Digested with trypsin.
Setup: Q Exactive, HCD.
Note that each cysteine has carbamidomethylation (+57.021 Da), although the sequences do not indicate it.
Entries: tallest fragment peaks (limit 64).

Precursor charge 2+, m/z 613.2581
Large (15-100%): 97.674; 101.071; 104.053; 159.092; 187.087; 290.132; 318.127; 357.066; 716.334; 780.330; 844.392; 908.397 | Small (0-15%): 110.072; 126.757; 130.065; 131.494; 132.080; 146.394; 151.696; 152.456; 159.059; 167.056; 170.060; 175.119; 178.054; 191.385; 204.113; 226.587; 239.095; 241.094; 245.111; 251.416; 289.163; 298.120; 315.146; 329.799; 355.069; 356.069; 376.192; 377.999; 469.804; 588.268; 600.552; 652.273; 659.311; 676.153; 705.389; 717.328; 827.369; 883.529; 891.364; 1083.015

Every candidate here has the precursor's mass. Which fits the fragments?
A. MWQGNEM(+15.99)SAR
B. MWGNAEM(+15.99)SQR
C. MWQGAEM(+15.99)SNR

Answer C: MWQGAEM(+15.99)SNR. Matched ions (b and y): 4 for A, 3 for B and 7 for C.

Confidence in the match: high
Fragment annotation: 175.12 y1 | 289.16 y2 | 376.19 y3 | 652.27 y5 | 780.33 y7 | 908.40 y8 | 318.13 b2 | 659.31 y6-CH4SO | 716.33 y7-CH4SO | 844.39 y8-CH4SO | 891.36 y8-NH3 | 290.13 a2 | 315.15 int WQ | 101.07 Q immonium | 104.05 M immonium | 159.09 W immonium